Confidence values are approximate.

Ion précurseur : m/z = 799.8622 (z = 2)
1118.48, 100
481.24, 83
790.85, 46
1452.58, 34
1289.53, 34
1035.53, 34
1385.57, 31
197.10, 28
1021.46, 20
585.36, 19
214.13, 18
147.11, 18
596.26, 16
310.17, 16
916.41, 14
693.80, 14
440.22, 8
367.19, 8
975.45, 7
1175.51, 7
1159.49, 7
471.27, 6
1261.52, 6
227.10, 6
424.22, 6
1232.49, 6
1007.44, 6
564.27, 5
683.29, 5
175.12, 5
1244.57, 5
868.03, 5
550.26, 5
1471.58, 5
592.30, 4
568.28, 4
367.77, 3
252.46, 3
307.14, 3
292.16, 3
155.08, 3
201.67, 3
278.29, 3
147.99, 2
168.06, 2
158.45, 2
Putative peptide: GRPEAGSFNSN[Deamidated]GGGYK
Probability: 99%
Explained intensity: 75%
Source protein: Zinc finger CCCH domain-containing protein 36 (At3g12130, Q9C7C3)
Protein positions: 7-22
Organism: Arabidopsis thaliana
Marked peaks: y1 (147.11) | b2-NH3 (197.10) | b2 (214.13) | int PE (227.10) | y2-H2O (292.16) | y2 (310.17) | y3 (367.19) | y4 (424.22) | b4 (440.22) | y5 (481.24) | b6 (568.28) | y6 (596.26) | y7 (683.29) | parent-H2O++ (790.85) | b9 (916.41) | b11 (1118.48) | y12 (1159.49) | b12 (1175.51) | b13 (1232.49) | b14 (1289.53) | y14 (1385.57) | b15 (1452.58)

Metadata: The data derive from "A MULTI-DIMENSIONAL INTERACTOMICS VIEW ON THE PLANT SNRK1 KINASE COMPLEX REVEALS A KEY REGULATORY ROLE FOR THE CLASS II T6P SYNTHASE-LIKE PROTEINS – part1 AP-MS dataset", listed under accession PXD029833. The sample analysed here came from Arabidopsis thaliana. GSrhino tag affinity purification on IgG magnetic beads from total protein extracts (some with DSP cross-linking or digitonin, or TAP), on-bead or in-solution Trypsin/Lys-C digestion, label-free LC-MS/MS on LTQ Orbitrap Velos or Q Exactive. The protease here was trypsin.